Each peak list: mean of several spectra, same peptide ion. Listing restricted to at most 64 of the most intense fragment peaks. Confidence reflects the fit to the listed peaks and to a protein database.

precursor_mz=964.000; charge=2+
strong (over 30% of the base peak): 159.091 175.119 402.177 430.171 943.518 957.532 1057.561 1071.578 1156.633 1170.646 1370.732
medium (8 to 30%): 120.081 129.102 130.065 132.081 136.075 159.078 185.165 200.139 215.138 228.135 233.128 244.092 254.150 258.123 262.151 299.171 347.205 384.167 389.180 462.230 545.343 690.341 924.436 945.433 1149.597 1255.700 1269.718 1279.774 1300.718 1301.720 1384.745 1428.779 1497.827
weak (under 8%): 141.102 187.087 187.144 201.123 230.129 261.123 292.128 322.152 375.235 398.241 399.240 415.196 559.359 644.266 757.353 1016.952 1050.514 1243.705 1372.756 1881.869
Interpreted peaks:
* 159.091 = imm W
* 175.119 = y1
* 244.092 = b3
* 262.151 = y2
* 375.235 = y3
* 402.177 = a4
* 415.196 = int. WID
* 430.171 = b4
* 545.343 = y5
* 757.353 = b7
* 943.518 = y9
* 1071.578 = y10
* 1170.646 = y11
* 1269.718 = y12
* 1384.745 = y13
* 1497.827 = y14
Possible peptides:
  GDAWIDVVN[Methyl]PATEAVISR	0.99
Modified residues: methylation on N9
Molecular formula: C85H135N23O28
Theoretical neutral mass: 1925.9847 Da
Share of listed intensity explained: 39%
Organism: Escherichia coli

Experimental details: The analysed material came from Escherichia coli. The peptide ions were fragmented by HCD.